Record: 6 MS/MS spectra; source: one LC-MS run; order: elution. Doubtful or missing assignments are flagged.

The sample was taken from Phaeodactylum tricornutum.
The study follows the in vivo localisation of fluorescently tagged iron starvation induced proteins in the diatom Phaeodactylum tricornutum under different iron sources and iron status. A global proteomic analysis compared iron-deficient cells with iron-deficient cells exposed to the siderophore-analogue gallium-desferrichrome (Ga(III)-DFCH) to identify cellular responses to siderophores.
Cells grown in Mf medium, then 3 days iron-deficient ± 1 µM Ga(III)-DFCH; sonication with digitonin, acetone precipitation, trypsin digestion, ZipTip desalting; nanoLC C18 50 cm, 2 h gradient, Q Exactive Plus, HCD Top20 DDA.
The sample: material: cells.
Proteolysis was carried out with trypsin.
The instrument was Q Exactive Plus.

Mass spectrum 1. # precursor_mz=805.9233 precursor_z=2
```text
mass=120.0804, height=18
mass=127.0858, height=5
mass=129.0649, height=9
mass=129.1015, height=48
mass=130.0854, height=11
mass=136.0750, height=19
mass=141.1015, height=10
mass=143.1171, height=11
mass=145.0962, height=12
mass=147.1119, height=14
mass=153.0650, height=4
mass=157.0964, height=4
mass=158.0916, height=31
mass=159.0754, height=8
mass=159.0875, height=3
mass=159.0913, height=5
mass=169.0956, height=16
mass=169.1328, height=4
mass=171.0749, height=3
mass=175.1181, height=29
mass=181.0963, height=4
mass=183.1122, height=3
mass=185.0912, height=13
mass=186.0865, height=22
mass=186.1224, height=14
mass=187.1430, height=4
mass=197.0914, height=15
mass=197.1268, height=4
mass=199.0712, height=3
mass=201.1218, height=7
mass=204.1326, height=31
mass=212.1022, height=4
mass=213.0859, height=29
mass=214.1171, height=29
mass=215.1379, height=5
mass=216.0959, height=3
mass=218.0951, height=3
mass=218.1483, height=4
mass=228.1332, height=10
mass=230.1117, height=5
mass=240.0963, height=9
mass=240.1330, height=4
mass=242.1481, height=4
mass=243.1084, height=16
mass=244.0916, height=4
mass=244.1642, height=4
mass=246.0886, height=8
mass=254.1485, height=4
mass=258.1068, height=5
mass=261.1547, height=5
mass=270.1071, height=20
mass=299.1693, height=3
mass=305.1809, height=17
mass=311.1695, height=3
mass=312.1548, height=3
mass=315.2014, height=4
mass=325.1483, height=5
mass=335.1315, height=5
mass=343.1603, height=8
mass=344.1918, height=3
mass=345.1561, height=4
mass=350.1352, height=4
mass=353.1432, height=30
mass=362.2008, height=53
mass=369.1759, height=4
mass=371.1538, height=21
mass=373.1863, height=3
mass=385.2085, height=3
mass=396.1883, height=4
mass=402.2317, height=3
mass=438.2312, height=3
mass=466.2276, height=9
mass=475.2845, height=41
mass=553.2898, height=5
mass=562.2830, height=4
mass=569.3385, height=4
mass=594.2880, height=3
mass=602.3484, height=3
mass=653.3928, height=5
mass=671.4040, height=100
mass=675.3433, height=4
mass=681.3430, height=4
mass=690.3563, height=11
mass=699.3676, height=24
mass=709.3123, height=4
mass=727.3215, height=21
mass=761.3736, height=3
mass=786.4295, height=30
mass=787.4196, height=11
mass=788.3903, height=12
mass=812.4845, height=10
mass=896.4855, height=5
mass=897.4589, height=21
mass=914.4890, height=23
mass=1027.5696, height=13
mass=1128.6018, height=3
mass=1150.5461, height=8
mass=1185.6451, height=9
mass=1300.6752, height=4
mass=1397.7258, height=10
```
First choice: unassigned

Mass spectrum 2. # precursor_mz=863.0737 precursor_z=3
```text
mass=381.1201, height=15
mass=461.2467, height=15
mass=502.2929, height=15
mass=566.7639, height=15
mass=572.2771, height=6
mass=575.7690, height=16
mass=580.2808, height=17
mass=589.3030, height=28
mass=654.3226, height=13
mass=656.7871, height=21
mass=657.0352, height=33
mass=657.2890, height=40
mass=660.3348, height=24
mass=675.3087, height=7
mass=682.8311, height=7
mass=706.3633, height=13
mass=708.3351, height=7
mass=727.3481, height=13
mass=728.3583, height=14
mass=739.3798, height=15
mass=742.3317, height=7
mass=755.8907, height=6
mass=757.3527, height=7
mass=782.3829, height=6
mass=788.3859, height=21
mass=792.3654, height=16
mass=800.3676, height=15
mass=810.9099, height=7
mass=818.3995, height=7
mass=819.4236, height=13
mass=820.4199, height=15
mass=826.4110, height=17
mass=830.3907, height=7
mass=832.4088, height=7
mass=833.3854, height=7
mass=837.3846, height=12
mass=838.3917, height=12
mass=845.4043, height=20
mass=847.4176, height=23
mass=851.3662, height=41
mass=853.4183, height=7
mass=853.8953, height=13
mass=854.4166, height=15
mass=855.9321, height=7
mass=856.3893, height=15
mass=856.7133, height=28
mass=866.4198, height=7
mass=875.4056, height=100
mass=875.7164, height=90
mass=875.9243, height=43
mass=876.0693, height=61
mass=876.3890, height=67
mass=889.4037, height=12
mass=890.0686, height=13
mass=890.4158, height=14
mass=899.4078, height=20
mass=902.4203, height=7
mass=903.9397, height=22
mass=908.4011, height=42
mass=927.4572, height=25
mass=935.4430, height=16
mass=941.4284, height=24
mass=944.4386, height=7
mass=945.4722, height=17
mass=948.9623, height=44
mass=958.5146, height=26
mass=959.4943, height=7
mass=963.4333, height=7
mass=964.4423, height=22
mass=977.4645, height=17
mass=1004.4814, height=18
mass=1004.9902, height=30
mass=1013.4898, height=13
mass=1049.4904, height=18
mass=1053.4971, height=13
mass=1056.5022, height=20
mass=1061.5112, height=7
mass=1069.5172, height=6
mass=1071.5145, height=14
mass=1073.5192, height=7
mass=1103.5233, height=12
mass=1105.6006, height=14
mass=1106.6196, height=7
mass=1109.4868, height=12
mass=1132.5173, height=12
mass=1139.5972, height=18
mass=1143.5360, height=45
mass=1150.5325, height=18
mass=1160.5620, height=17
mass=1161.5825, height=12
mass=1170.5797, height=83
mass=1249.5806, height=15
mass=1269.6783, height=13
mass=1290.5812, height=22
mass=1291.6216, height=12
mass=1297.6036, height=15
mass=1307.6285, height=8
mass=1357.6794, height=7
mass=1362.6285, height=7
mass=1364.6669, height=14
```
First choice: SLGK[+14.0157]ADDSFNTFFSETSSGSHVPR
Confidence in the match: very low, 15%
Not ruled out: SLGKAD[+14.0157]DSFNTFFSETSSGSHVPR (very low, 10%); SLGKADD[+14.0157]SFNTFFSETSSGSHVPR (very low, 10%)
Assignments for the leading candidate: b11-H2O 2+ = 566.7639, y11 2+ = 572.2771, b11 2+ = 575.7690, y7 = 739.3798, b14-H2O 2+ = 757.3527, b8 = 788.3859, y8 = 826.4110, y9 = 927.4572, b9 = 935.4430, b10 = 1049.4904, y10 = 1056.5022, b11-H2O = 1132.5173, y11 = 1143.5360, b11 = 1150.5325, b12 = 1297.6036

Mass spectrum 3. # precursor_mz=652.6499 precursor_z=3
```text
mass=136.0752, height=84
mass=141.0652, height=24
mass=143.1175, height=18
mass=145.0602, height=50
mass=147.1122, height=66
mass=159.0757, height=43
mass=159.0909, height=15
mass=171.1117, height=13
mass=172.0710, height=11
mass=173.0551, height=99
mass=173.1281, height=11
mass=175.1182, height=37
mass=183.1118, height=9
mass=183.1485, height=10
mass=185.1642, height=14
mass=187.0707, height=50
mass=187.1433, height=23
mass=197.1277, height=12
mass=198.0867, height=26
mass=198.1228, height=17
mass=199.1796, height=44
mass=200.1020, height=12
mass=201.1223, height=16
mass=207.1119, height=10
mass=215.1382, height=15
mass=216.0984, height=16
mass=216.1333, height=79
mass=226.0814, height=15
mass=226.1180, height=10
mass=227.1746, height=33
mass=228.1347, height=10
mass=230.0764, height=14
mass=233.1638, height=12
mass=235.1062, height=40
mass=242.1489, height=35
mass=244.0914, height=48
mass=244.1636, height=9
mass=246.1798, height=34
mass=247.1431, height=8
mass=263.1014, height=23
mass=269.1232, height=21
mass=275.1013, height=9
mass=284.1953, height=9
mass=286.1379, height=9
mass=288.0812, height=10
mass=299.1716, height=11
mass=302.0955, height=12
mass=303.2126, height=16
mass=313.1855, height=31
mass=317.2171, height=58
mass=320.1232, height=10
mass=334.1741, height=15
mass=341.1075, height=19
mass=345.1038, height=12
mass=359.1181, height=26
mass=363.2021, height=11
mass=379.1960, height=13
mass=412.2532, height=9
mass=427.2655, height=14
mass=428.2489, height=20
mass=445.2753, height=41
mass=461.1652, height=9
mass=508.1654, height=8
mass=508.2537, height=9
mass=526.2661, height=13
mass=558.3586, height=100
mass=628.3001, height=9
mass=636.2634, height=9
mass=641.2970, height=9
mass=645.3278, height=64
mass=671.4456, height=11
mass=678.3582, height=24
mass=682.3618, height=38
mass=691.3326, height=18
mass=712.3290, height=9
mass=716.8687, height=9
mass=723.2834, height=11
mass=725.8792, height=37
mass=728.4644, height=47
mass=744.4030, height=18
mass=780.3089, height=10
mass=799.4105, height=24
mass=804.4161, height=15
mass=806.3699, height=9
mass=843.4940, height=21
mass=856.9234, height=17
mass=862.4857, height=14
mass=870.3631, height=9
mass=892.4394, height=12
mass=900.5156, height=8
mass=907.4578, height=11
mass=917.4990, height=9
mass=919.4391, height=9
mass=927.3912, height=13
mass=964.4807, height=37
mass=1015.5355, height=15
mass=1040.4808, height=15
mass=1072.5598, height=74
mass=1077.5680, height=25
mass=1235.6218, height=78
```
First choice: GDADFSKYGD[+57.0215]DGILQAVK
Confidence in the match: low, 55%
Not ruled out: GDADFSKYGDD[+57.0215]GILQAVK (very low, 20%)
Assignments for the leading candidate: immonium Y = 136.0752, internal-GI-CO = 143.1175, a2 = 145.0602, y1 = 147.1122, internal-DA-CO = 159.0757, internal-GI = 171.1117, b2 = 173.0551, internal-DA = 187.0707, internal-SK-H2O = 198.1228, internal-IL-CO = 199.1796, internal-QA = 200.1020, internal-FS-CO = 207.1119, a3 = 216.0984, internal-SK = 216.1333, b3-H2O = 226.0814, internal-IL = 227.1746, internal-GD[+57.0215] = 230.0764, internal-FS = 235.1062, internal-LQ = 242.1489, b3 = 244.0914, y2 = 246.1798, internal-DF = 263.1014, internal-GIL = 284.1953, internal-DGI = 286.1379, internal-D[+57.0215]D = 288.0812, internal-QAV = 299.1716, internal-DAD = 302.0955, internal-LQA = 313.1855, y3 = 317.2171, b4-H2O = 341.1075, internal-GD[+57.0215]D = 345.1038, b4 = 359.1181, internal-FSK = 363.2021, internal-SKY = 379.1960, internal-GILQ = 412.2532, y4-H2O = 427.2655, y4-NH3 = 428.2489, y4 = 445.2753, internal-YGD[+57.0215]D = 508.1654, internal-FSKY = 526.2661, y5 = 558.3586, y6 = 671.4456, y12 2+ = 682.3618, y13-H2O 2+ = 716.8687, y13 2+ = 725.8792, y7 = 728.4644, y14 2+ = 799.4105, y8 = 843.4940, y15 2+ = 856.9234, y16 2+ = 892.4394, y9 = 1015.5355, y10 = 1072.5598, y11 = 1235.6218

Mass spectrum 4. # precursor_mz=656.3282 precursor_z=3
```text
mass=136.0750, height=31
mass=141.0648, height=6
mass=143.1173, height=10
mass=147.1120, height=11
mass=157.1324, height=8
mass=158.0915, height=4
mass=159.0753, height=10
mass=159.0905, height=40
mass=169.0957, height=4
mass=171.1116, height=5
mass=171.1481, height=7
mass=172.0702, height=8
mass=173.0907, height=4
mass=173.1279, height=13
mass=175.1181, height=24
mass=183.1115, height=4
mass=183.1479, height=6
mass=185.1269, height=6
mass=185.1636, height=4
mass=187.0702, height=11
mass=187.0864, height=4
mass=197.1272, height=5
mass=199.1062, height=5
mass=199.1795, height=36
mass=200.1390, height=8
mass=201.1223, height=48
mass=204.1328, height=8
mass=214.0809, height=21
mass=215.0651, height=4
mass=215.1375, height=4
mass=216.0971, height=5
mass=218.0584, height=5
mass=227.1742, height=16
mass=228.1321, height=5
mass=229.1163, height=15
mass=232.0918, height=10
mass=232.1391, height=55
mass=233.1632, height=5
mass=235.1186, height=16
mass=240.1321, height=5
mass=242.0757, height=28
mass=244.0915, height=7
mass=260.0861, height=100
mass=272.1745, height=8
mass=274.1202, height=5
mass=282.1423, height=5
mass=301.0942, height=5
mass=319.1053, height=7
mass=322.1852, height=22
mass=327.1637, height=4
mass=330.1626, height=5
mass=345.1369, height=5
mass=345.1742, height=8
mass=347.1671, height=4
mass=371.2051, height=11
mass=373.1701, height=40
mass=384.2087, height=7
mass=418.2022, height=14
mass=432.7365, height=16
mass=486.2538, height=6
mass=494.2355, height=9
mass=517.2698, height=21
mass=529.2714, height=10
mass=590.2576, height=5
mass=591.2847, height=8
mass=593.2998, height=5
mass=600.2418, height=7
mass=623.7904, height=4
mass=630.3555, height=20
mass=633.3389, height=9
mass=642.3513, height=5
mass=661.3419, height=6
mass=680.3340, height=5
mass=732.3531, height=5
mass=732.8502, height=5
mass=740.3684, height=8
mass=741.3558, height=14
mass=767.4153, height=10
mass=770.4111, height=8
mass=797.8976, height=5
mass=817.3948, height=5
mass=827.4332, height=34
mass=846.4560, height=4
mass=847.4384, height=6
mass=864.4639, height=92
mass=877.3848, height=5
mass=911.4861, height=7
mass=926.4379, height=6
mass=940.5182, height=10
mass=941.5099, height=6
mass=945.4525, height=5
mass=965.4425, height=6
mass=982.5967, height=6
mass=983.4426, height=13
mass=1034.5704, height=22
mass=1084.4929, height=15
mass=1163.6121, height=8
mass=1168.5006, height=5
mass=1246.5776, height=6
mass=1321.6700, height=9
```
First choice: [+57.0215]-SDLLC[+57.0215]GTEGLPHLVADGR
Confidence in the match: moderate, 70%
Not ruled out: none
Assignments: internal-GT-H2O = 141.0648, internal-GL-CO = 143.1173, y1-NH3 = 158.0915, internal-GT = 159.0753, internal-GL = 171.1116, y1 = 175.1181, internal-EG = 187.0702, internal-LL-CO = 199.1795, internal-DL-CO = 201.1223, internal-C[+57.0215]G = 218.0584, internal-LL = 227.1742, internal-DL = 229.1163, a2 = 232.0918, y2 = 232.1391, internal-PH = 235.1186, b2-H2O = 242.0757, internal-ADG = 244.0915, b2 = 260.0861, internal-LC[+57.0215] = 274.1202, internal-C[+57.0215]GT-H2O = 301.0942, internal-C[+57.0215]GT = 319.1053, internal-GTEG = 345.1369, a3 = 345.1742, y3 = 347.1671, b3 = 373.1701, y7 2+ = 384.2087, y4 = 418.2022, y8 2+ = 432.7365, b4 = 486.2538, y5 = 517.2698, y6 = 630.3555, y13 2+ = 661.3419, y14-H2O 2+ = 732.3531, y14-NH3 2+ = 732.8502, y14 2+ = 741.3558, y7 = 767.4153, y15 2+ = 797.8976, y8-H2O = 846.4560, y8-NH3 = 847.4384, y8 = 864.4639, y10 = 1034.5704, y11 = 1163.6121, y13 = 1321.6700

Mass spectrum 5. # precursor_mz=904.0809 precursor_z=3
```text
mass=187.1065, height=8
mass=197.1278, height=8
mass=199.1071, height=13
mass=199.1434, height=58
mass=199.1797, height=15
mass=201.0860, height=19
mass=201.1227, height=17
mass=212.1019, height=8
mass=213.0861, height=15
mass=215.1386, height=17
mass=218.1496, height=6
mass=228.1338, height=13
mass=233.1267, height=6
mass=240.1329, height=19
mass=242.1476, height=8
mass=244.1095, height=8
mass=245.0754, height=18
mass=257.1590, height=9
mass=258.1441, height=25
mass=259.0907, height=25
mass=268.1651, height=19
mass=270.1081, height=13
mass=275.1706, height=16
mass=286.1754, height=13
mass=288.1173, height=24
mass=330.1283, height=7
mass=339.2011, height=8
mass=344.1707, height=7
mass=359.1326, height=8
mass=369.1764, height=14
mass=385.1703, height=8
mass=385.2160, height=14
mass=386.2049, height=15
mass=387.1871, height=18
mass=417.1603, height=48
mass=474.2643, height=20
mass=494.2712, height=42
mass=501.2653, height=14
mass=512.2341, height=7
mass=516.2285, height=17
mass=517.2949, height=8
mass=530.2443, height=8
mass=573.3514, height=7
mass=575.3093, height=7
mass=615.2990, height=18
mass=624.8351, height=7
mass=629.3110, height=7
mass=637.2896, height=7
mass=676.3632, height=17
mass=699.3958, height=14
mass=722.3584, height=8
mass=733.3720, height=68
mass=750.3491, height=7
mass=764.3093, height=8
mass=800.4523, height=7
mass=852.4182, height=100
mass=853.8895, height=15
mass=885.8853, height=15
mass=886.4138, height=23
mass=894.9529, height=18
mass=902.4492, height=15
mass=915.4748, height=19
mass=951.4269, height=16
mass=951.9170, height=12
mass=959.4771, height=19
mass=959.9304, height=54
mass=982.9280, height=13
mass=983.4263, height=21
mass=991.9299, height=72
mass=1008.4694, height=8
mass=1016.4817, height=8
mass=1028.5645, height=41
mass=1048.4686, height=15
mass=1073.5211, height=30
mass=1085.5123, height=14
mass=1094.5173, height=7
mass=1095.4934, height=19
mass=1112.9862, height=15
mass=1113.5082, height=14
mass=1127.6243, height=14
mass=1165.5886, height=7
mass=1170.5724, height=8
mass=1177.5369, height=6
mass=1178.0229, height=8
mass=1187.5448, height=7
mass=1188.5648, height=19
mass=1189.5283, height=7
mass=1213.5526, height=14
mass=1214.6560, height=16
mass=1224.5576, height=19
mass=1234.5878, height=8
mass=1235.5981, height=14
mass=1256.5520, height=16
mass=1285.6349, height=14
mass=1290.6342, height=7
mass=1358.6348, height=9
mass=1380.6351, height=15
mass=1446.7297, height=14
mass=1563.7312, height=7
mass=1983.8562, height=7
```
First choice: VVSAEEIPDGWM[+15.9949]GLDNGPETTAQQK + a sodium ion in place of a proton (+21.982 Da) (site open)
Confidence in the match: moderate, 75%
Not ruled out: VVSAEEIPDGW[+15.9949]MGLDNGPETTAQQK with a sodium ion in place of a proton (+21.982 Da) (unlocalised) (very low, 15%)
Assignments for the leading candidate: b2 = 199.1434, y2-H2O = 257.1590, y2-NH3 = 258.1441, b3-H2O = 268.1651, internal-PDG = 270.1081, y2 = 275.1706, b3 = 286.1754, internal-SAE = 288.1173, internal-AEE = 330.1283, b4-H2O = 339.2011, internal-DGW = 359.1326, internal-GPET = 385.1703, y3-H2O = 385.2160, y3-NH3 = 386.2049, internal-VSAE = 387.1871, internal-SAEE = 417.1603, y4 = 474.2643, y5 = 575.3093, b6 = 615.2990, y6 = 676.3632, y16-CH4SO 2+ = 853.8895, y16 2+ = 885.8853, y8 = 902.4492, y9 = 959.4771, y18-CH4SO 2+ = 959.9304, y18-H2O 2+ = 982.9280, y18-NH3 2+ = 983.4263, y18 2+ = 991.9299, y19 2+ = 1048.4686, y10 = 1073.5211, y20 2+ = 1112.9862, y23 2+ = 1256.5520, y13 = 1380.6351

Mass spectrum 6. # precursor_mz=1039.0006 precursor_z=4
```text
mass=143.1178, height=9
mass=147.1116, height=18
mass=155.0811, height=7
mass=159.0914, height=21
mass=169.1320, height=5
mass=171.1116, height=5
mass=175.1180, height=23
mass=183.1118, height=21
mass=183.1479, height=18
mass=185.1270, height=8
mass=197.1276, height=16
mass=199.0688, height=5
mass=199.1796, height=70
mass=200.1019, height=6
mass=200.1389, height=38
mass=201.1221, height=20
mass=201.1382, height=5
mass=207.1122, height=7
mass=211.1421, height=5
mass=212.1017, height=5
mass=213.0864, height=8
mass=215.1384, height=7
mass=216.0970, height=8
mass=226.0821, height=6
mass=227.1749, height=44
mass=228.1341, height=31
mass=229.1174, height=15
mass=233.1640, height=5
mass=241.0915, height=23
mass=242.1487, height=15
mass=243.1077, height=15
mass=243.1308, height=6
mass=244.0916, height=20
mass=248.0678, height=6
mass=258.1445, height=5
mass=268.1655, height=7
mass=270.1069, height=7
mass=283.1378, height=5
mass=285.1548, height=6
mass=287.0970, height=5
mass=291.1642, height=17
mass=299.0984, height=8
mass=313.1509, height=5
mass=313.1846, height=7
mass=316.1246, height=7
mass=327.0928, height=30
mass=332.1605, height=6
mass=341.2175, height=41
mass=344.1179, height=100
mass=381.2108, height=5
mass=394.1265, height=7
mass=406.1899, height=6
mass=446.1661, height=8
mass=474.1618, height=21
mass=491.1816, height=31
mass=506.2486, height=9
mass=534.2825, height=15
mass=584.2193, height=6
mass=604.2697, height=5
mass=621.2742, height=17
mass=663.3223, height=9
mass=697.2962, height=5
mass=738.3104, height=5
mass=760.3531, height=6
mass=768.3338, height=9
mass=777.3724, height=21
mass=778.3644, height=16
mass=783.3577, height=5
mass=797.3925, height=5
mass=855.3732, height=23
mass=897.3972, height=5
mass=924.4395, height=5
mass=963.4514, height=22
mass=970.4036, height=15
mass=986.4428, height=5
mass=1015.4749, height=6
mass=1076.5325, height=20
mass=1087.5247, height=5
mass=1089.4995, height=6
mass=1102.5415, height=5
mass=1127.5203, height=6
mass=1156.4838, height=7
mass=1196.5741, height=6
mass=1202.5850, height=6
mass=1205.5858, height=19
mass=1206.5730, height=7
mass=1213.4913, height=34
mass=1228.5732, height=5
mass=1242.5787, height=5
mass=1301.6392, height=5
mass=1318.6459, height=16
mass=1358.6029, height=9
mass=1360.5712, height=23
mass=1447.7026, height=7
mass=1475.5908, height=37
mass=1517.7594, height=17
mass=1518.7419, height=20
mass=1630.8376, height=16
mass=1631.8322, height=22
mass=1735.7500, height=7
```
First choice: LLNLGC[+57.0215]ATGHPSFVMSC[+57.0215]SFTNQVLAQ[+0.9840]LELWNEKDSGK
Confidence in the match: low, 55%
Not ruled out: LLNLGC[+57.0215]ATGHPSFVMSC[+57.0215]SFTN[+0.9840]QVLAQLELWNEKDSGK (very low, 20%); LLNLGC[+57.0215]ATGHPSFVMSC[+57.0215]SFTNQ[+0.9840]VLAQLELWNEKDSGK (very low, 5%)
Assignments for the leading candidate: y1 = 147.1116, immonium W = 159.0914, a2 = 199.1796, b2 = 227.1749, internal-NLG = 285.1548, y3 = 291.1642, internal-PSF = 332.1605, b3 = 341.2175, y4 = 406.1899, y5 = 534.2825, y6 = 663.3223, y7-NH3 = 760.3531, y7 = 777.3724, y8 = 963.4514, y9 = 1076.5325, y19-NH3 2+ = 1102.5415, y10 = 1205.5858, y11-NH3 = 1301.6392, y11 = 1318.6459, y12 = 1447.7026, y13 = 1518.7419, y14 = 1631.8322